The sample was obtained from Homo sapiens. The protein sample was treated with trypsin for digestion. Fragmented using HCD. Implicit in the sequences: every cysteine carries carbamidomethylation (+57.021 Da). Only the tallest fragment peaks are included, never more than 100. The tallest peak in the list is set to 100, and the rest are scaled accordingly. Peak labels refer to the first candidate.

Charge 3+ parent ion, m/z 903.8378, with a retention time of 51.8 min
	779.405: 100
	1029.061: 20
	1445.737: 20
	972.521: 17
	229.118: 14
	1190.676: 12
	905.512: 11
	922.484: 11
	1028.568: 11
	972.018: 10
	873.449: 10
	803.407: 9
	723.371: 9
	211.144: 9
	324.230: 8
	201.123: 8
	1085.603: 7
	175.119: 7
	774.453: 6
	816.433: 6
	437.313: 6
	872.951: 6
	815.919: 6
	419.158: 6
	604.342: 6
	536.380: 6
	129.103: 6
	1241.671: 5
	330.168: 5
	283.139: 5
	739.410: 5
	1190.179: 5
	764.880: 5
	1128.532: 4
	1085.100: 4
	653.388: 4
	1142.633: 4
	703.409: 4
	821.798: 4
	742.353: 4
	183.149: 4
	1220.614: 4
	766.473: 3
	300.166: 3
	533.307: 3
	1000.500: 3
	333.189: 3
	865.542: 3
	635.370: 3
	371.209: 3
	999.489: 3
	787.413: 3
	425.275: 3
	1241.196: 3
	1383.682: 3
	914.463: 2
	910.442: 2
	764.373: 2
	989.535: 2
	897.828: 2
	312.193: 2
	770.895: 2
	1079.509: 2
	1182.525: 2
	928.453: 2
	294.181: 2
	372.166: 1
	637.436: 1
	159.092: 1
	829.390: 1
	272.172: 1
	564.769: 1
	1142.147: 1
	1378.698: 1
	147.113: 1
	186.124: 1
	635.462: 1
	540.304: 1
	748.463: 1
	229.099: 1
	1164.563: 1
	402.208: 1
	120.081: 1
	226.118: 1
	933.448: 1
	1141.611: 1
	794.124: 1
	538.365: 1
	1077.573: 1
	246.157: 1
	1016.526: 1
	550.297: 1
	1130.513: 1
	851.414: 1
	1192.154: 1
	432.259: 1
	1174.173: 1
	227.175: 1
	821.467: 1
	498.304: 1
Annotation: 175.119: y1+; 333.189: y3+; 432.259: y4+; 533.307: y5+; 604.342: y6+; 703.409: y7+; 774.453: y8+; 989.535: y10+; 1220.614: y13+; 1445.737: y15+; 723.371: y15++; 787.413: y16++; 872.951: y18++; 922.484: y19++; 972.018: y20++; 1028.568: y21++; 1085.100: y22++; 1190.179: y24++; 229.118: b2+; 330.168: b3+; 540.304: b5+; 653.388: b6+; 766.473: b7+; 865.542: b8+; 972.521: y10-NH3+; 635.370: b6-H2O+; 748.463: b7-H2O+; 201.123: a2+; 897.828: parent-NH3+++; 283.139: internal PQG; 294.181: internal TPL-H2O; 300.166: internal NGK; 312.193: internal TPL; 324.230: internal PLL; 425.275: internal TPLL; 437.313: internal PLLL; 536.380: internal PLLLV; 873.449: y18++ iso1; 1029.061: y21++ iso1; 1085.603: y22++ iso1; 1190.676: y24++ iso1
Plausible peptides:
1. VETPLLLVVNGKPQGSSSQAVATVASR via the M+1 peak: leaning, 80%
2. VETPLLLVVN[Deamidated]GKPQGSSSQAVATVASR: doubtful, 10%
From protein: Tetratricopeptide repeat protein 5 (TTC5, Q8N0Z6)
Residues: 410-436
Species: Homo sapiens